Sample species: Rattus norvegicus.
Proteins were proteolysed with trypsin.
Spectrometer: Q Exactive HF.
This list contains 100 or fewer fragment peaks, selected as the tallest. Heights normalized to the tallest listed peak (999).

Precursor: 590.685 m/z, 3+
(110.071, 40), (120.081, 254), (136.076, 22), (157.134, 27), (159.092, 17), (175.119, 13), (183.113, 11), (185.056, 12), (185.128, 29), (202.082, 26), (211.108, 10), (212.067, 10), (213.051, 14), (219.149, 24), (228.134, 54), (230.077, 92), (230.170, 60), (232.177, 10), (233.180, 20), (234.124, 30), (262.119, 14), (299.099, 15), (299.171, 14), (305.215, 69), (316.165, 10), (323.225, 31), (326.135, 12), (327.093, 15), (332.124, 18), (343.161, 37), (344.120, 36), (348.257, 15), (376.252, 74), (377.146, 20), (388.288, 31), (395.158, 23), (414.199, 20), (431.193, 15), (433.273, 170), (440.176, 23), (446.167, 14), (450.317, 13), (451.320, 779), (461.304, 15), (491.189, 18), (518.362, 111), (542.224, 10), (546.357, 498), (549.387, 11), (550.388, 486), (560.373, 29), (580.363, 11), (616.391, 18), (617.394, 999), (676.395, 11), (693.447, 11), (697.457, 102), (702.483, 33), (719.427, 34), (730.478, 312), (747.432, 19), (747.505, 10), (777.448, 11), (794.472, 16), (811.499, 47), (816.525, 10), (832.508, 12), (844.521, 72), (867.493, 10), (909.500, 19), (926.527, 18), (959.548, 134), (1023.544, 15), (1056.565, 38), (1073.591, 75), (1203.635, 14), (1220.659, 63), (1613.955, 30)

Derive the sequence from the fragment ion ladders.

Precursor: m/z 590.685; charge: 3+; neutral mass: 1769.033 Da.

y ions in order from the C-terminus, measured from water plus a proton (19.018):
y1 451.320: +432.302 = K(+304.21)
y2 550.388: +99.068 = V
y3 697.457: +147.069 = F
y4 811.499: +114.042 = N
y5 926.527: +115.028 = D
Delta (MH+ - last y): 843.51 = residues left unassigned

Starting from a proton (1.007), the b series reads from the N-terminus:
b1 376.252: +375.245 = A with the terminal +304.21
b2 433.273: +57.021 = G
b3 546.357: +113.084 = L/I
b4 617.394: +71.037 = A
b5 730.478: +113.084 = L/I
b6 844.521: +114.043 = N
b7 959.548: +115.027 = D
b8 1073.591: +114.043 = N
b9 1220.659: +147.068 = F
From the last b ion up to MH+ less water: 531.37 = a gap that fits K(+304.21) + V (order open)

Peptide match (tmtpro)-AGIALNDNFVK(tmtpro); calc. mass 1769.033 Da. The masses do not tell L from I, so that choice is not read from the ladders.

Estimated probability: 99%
Peak annotations: {"451.320": "y1 +K(tmtpro)", "550.388": "y2 +V", "697.457": "y3 +F", "811.499": "y4 +N", "926.527": "y5 +D", "376.252": "b1 +(tmtpro)-A", "433.273": "b2 +G", "546.357": "b3 +I", "617.394": "b4 +A", "730.478": "b5 +L", "844.521": "b6 +N", "959.548": "b7 +D", "1073.591": "b8 +N", "1220.659": "b9 +F", "794.472": "y4-NH3", "909.500": "y5-NH3", "1023.544": "y6-NH3", "1056.565": "b8-NH3", "1203.635": "b9-NH3", "348.257": "a1", "518.362": "a3", "702.483": "a5", "816.525": "a6", "157.134": "internal IA-CO", "185.128": "internal IA", "202.082": "internal ND-CO", "228.134": "internal LN", "230.077": "internal ND", "234.124": "internal NF-CO", "262.119": "internal NF", "299.171": "internal ALN", "343.161": "internal LND", "344.120": "internal NDN", "377.146": "internal DNF", "414.199": "internal ALND", "491.189": "internal NDNF", "120.081": "imm(F)", "305.215": "intact tag"}